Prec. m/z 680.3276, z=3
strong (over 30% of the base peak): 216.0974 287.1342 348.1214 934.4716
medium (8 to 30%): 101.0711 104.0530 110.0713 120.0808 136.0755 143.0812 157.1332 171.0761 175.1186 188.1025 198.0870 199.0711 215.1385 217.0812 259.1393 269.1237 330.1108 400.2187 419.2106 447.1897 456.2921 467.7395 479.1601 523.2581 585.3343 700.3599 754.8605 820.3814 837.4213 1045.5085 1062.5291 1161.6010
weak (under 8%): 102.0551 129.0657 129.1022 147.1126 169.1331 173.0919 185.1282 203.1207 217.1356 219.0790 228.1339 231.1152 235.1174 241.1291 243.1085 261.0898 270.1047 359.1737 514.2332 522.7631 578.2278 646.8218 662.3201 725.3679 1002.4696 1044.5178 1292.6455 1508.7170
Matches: {"NTAIMSEMVQPHDEPAIR": "99%"}
Elemental formula: C85H139N25O29S2
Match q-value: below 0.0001
Protein: Nucleosome assembly protein NAP-1 (Nap1, Q24150)
Organism: Drosophila melanogaster
Observed mass: 2037.961 Da
Order not shown by the fragments: N1-T2, S6-E7, P15-I17
Identified fragments: 175.12 (y1); 456.29 (y4); 585.33 (y5); 700.36 (y6); 837.42 (y7); 419.21 (y7²⁺); 934.47 (y8); 467.74 (y8²⁺); 1062.53 (y9); 1161.60 (y10); 1292.65 (y11); 646.82 (y11²⁺); 1508.72 (y13); 754.86 (y13²⁺); 820.38 (y14²⁺); 216.10 (b2); 287.13 (b3); 400.22 (b4); 1044.52 (y9-H2O); 1045.51 (y9-NH3); 522.76 (y9-H2O²⁺); 523.26 (y9-NH3²⁺); 198.09 (b2-H2O); 199.07 (b2-NH3); 269.12 (b3-H2O); 270.10 (b3-NH3); 514.23 (b5-NH3); 188.10 (a2); 259.14 (a3); 157.13 (internal AI-CO); 173.09 (internal TA); 185.13 (internal AI); 203.12 (internal MV-CO); 217.08 (internal SE); 219.08 (internal MS); 228.13 (internal VQ); 231.12 (internal MV); 235.12 (internal PH); 261.09 (internal EM); 330.11 (internal MSE-H2O); 348.12 (internal MSE); 359.17 (internal MVQ); 447.19 (internal SEMV); 479.16 (internal MSEM); 101.07 (immonium Q); 102.06 (immonium E); 104.05 (immonium M); 110.07 (immonium H)

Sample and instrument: In terms of species, the sample is from Drosophila melanogaster. Digested with trypsin. Instrument: Q Exactive, HCD.